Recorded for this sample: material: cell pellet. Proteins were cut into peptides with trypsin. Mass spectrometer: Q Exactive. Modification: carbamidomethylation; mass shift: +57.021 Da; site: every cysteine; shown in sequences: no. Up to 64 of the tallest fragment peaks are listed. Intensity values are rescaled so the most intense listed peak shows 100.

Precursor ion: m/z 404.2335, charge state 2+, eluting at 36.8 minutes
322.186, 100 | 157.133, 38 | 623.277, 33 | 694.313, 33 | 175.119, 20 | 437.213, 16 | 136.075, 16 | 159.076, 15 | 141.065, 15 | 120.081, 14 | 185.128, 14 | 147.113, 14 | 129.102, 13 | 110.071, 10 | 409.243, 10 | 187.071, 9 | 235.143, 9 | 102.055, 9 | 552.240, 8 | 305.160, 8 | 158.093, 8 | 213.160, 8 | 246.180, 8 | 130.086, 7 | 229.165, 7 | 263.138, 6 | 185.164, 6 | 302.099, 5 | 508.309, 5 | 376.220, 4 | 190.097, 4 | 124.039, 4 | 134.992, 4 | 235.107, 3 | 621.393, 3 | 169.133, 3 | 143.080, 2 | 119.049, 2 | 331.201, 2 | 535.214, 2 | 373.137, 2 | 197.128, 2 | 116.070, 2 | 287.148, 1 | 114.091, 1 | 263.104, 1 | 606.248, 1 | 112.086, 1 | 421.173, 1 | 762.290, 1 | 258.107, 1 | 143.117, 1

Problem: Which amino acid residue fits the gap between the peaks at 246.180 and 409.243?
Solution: The gap amounts to 163.063; the matching residue is tyrosine (Y) at residue mass 163.063.

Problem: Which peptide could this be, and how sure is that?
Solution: GELVYVK
Assignment confidence: 0.99
Lower-ranked matches: none

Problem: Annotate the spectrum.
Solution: 102.055: immonium E, 129.102: y1-H2O, 130.086: y1-NH3, 136.075: immonium Y, 147.113: y1, 159.076: a2, 187.071: b2, 246.180: y2, 409.243: y3, 508.309: y4, 621.393: y5
Probable co-eluting peptide: LAADDFR (2+, m/z 404.20): 175.119: y1, 185.128: b2, 322.186: y2, 437.213: y3, 552.240: y4, 623.277: y5, 694.313: y6